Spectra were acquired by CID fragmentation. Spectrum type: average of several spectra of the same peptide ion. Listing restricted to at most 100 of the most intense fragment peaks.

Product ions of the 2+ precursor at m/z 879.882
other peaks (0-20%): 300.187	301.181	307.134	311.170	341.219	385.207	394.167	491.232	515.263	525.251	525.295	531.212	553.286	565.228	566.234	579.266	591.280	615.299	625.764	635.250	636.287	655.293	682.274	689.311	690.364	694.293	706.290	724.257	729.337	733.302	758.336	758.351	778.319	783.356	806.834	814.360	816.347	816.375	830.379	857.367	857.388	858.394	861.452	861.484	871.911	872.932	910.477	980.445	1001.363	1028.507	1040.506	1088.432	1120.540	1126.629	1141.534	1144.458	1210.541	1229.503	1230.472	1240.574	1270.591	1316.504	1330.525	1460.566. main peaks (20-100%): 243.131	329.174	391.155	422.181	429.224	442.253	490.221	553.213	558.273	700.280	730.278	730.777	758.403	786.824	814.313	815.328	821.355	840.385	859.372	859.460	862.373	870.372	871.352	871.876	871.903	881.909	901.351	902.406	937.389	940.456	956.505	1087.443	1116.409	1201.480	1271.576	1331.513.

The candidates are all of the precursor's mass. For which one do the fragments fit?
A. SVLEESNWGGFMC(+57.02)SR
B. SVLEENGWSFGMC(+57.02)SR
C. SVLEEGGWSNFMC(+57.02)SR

Answer: C
Totals of matched b and y ions: 11 for A, 11 for B and 16 for C.

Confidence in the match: 99%
What each peak is: y3 at 422.18, y4 at 553.21, y5 at 700.28, y6 at 814.31, y7 at 901.35, y8 at 1087.44, y9 at 1144.46, y10 at 1201.48, y11 at 1330.53, y12++ at 730.28, y13++ at 786.82, b3 at 300.19, b4 at 429.22, b5 at 558.27, b6 at 615.30, b8 at 858.39, y5-H2O at 682.27, y13-NH3++ at 778.32, b8-H2O at 840.39, precursor-NH3++ at 871.35, y12++ isotope at 730.78, y6 isotope at 815.33, y8 isotope at 1088.43, y11 isotope at 1331.51